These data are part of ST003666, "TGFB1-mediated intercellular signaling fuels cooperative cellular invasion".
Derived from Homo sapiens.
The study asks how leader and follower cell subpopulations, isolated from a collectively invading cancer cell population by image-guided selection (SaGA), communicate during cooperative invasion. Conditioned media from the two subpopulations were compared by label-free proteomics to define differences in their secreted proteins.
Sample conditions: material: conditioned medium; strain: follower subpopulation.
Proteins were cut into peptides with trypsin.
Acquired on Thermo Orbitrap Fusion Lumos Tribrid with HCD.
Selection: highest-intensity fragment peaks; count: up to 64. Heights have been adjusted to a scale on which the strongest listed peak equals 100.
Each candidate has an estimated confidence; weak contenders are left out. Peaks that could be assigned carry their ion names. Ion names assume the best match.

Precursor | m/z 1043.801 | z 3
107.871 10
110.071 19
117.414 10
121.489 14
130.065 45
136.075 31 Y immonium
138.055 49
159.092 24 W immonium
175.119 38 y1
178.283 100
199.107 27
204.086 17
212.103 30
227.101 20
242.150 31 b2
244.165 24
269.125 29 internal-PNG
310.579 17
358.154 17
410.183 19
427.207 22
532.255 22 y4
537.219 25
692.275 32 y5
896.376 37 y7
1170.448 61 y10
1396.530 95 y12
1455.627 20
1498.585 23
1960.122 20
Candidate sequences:
  LQLNYLGNYVPNGWTPEGGC(+57.02)GFC(+57.02)NQDR	0.90
Mods: carbamidomethylation on C20 and carbamidomethylation on C23
Monoisotopic mass: 3128.3869 Da
Explained intensity: 43%